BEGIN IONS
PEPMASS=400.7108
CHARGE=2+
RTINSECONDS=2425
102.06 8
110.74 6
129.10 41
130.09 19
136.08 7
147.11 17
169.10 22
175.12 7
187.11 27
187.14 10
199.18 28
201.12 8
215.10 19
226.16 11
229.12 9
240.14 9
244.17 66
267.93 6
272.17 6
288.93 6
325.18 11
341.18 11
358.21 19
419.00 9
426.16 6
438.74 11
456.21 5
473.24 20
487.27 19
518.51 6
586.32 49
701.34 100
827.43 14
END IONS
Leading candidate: VDLDNPK, confident, 99%
Theoretical neutral mass: 799.4076 Da
Matched intensity: 69%
Bond coverage: 6 of 6
Source protein: 4-hydroxybenzoate polyprenyltransferase, mitochondrial (COQ2, P32378)
Residues: 334-340
Taxon: Saccharomyces cerevisiae
Stretches of unproven order: none
Marked peaks:
129.10,y1-18
130.09,y1-17
147.11,y1
187.11,a2
201.12,internal-DL-28
215.10,b2
226.16,y2-18
229.12,internal-DL
244.17,y2
341.18,y3-17
358.21,y3
456.21,y4-17
473.24,y4
586.32,y5
701.34,y6

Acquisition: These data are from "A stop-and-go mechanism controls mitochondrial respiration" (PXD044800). The specimen is from Saccharomyces cerevisiae. Sample details: material: mitochondria. The digesting enzyme was trypsin. Instrument of acquisition: Orbitrap Exploris 480.